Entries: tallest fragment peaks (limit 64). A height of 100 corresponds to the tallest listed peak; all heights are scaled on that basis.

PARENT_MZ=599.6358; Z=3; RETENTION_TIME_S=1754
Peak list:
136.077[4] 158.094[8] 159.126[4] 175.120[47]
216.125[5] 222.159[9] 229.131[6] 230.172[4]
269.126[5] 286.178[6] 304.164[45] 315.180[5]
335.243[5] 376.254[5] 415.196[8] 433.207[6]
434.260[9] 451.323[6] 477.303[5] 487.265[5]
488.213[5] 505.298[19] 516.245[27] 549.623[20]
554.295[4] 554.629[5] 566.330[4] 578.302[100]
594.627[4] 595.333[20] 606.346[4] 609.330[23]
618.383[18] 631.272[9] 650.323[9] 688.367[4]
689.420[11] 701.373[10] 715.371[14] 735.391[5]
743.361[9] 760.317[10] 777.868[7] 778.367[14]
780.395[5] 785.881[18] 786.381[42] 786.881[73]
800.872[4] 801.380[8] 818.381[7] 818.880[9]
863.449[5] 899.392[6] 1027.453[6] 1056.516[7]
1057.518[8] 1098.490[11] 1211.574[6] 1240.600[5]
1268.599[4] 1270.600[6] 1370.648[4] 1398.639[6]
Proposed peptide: (tmtpro)-EALAQREDM(ox)EER
Confidence in the match: confident, 99%
Calculated mass: 1795.8695 Da; Precursor mass error: +8.9 ppm; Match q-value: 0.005; Protein match: Liprin-alpha-3 (Ppfia3, P60469); Position in protein: 293-304; Organism: Mus musculus; Measured neutral mass: 1795.886 Da; Residues the ladder does not order: Q5-D8
What each peak is:
| m/z | ion |
|---|---|
| 158.094 | y1-NH3 |
| 175.120 | y1 |
| 304.164 | y2 |
| 415.196 | y3-H2O |
| 433.207 | y3 |
| 434.260 | b1 |
| 477.303 | a2 |
| 505.298 | b2 |
| 516.245 | y4-CH4SO |
| 578.302 | precursor-CH4SO³⁺ |
| 609.330 | b8²⁺ |
| 618.383 | b3 |
| 631.272 | y5-CH4SO |
| 689.420 | b4 |
| 760.317 | y6-CH4SO |

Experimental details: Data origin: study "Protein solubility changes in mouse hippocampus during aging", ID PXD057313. The sample was sourced from Mus musculus. Sample conditions: run type: fraction series; material: hippocampus; fraction: 15. Digest: trypsin. Mass spectrometer: Orbitrap Exploris 480. Fragmentation method: HCD.